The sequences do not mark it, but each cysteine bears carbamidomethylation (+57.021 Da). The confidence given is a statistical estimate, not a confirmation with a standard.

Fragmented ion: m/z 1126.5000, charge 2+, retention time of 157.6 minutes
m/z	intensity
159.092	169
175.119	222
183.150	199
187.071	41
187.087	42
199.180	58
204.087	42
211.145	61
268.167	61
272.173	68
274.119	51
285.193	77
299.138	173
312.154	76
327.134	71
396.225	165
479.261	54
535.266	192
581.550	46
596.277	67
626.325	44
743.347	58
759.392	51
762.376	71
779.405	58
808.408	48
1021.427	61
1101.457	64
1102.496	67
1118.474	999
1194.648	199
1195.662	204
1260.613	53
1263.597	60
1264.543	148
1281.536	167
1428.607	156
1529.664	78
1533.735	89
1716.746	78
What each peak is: 175.119 = y1 +R, 535.266 = y4 +SLC, 1021.427 = y9, 1118.474 = y10 +P, 1281.536 = y11 +Y, 1428.607 = y12 +F, 1529.664 = y13 +T, 327.134 = b2 +YY, 1716.746 = b15, 1101.457 = y10-NH3, 299.138 = a2, 183.150 = internal PL-CO, 211.145 = internal PL, 268.167 = internal PLG, 396.225 = internal PLGQ
Proposed sequence: YYPLGQTFYPGPGCDSLCR selected as M+1 - 85%
Chemical formula: C101H143N25O30S2 | Protein: IgGFc-binding protein (FCGBP, Q9Y6R7) | Taxon: Homo sapiens | Order taken from the database: P3-Q6, G11-D15, S16-C18

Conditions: The sample was prepared from Homo sapiens. Conditions of this sample: material: colon mucosa biopsy (sigmoid); clinical group: healthy control; method: nanoLC C18, Q Exactive Plus, positive DDA, label-free. Proteolytic enzyme: trypsin. The fragments were produced by HCD.